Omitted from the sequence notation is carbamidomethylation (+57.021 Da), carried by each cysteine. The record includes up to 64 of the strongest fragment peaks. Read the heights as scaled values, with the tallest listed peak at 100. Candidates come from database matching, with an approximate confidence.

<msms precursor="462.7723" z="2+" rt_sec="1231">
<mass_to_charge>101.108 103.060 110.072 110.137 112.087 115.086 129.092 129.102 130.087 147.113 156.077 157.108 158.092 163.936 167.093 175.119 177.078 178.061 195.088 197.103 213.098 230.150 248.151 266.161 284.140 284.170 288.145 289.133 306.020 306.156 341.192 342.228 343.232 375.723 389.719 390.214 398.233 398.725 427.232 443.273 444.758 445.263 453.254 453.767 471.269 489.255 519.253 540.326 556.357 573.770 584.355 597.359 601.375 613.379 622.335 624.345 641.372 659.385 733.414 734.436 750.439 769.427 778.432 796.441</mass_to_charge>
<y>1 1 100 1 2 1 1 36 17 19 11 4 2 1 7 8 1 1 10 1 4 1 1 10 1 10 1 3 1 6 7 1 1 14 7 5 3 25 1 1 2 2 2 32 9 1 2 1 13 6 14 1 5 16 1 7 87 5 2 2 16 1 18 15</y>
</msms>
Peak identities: 147.113 = y_1, 284.170 = y_2, 341.192 = y_3, 471.269 = b_5, 584.355 = b_6, 641.372 = b_7, 778.432 = b_8, 389.719 = b_8(2+), 129.102 = y_1-H2O, 130.087 = y_1-NH3, 266.161 = y_2-H2O, 197.103 = b_2-NH3, 453.254 = b_5-H2O, 624.345 = b_7-NH3, 443.273 = a_5, 556.357 = a_6, 613.379 = a_7, 750.439 = a_8, 453.767 = parent-H2O(2+), 167.093 = internal-GH-CO, 195.088 = internal-GH, 101.108 = imm K, 110.072 = imm H, 112.087 = imm R-NH3
Peptide candidates: {"RGGVTLGHK": 0.98}
Mods: none
Molecular formula: C39H69N15O11
Theoretical neutral mass: 923.5301 Da
Share of listed intensity explained: 75%
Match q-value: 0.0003
From protein: Sorbitol dehydrogenase (SORD, Q00796)
Protein positions: 167-175
Taxon: Homo sapiens
Residues whose order the peaks leave open: R1-T5

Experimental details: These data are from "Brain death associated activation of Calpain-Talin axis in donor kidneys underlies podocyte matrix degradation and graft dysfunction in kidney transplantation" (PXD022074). The specimen is from Homo sapiens. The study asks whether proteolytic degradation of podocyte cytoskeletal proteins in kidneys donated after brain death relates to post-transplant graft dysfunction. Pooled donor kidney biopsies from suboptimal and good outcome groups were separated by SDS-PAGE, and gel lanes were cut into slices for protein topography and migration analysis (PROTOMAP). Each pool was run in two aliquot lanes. Recorded for this sample: run type: fraction series; material: kidney cortex biopsy, pooled; fraction: gel slice 15. Proteolysis was carried out with trypsin. The measurements were made on Q Exactive HF.